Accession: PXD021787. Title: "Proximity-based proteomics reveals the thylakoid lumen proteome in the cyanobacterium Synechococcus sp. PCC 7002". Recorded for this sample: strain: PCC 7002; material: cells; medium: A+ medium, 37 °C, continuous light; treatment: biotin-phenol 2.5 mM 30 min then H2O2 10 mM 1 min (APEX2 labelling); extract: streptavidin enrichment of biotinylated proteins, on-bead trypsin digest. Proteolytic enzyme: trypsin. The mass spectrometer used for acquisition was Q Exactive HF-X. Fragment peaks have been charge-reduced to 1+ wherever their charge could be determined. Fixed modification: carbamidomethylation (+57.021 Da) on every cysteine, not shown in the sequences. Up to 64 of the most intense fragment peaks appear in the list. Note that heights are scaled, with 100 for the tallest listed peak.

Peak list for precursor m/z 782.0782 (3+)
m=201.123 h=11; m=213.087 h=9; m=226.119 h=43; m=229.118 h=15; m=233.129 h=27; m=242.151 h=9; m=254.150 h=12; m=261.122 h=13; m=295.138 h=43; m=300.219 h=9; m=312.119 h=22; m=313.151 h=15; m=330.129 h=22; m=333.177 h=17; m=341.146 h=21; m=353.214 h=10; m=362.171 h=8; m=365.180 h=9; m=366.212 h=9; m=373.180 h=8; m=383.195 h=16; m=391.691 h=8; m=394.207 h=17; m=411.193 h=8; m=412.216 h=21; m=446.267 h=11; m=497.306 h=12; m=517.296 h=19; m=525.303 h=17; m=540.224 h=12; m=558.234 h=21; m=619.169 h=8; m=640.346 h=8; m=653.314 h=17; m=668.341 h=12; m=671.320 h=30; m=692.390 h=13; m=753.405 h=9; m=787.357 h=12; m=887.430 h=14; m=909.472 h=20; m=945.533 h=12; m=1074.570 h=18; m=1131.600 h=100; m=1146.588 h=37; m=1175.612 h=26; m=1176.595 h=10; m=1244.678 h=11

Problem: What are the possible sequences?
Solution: VGPVEWLQPYTEDSLIALGEK (prob. 90%)

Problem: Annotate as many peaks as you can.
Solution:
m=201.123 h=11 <n/a>; m=213.087 h=9 <n/a>; m=226.119 h=43 <n/a>; m=229.118 h=15 <n/a>; m=233.129 h=27 <n/a>; m=242.151 h=9 <n/a>; m=254.150 h=12 <b3>; m=261.122 h=13 <n/a>; m=295.138 h=43 <n/a>; m=300.219 h=9 <n/a>; m=312.119 h=22 <n/a>; m=313.151 h=15 <n/a>; m=330.129 h=22 <n/a>; m=333.177 h=17 <y3>; m=341.146 h=21 <n/a>; m=353.214 h=10 <b4>; m=362.171 h=8 <n/a>; m=365.180 h=9 <n/a>; m=366.212 h=9 <n/a>; m=373.180 h=8 <n/a>; m=383.195 h=16 <n/a>; m=391.691 h=8 <n/a>; m=394.207 h=17 <n/a>; m=411.193 h=8 <n/a>; m=412.216 h=21 <n/a>; m=446.267 h=11 <y4>; m=497.306 h=12 <n/a>; m=517.296 h=19 <y5>; m=525.303 h=17 <n/a>; m=540.224 h=12 <n/a>; m=558.234 h=21 <n/a>; m=619.169 h=8 <n/a>; m=640.346 h=8 <a6>; m=653.314 h=17 <n/a>; m=668.341 h=12 <b6>; m=671.320 h=30 <n/a>; m=692.390 h=13 <n/a>; m=753.405 h=9 <n/a>; m=787.357 h=12 <n/a>; m=887.430 h=14 <n/a>; m=909.472 h=20 <b8>; m=945.533 h=12 <y9>; m=1074.570 h=18 <y10>; m=1131.600 h=100 <n/a>; m=1146.588 h=37 <n/a>; m=1175.612 h=26 <y11>; m=1176.595 h=10 <n/a>; m=1244.678 h=11 <n/a>

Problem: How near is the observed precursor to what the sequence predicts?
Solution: The theoretical value, m/z 782.0739, yields a relative error of +5.5 ppm.

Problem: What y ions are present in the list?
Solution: y3, y4, y5, y9, y10 and y11.

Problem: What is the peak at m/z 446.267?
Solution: The peak at m/z 446.267 is y4: the last 4 residues (LGEK), charge 1+.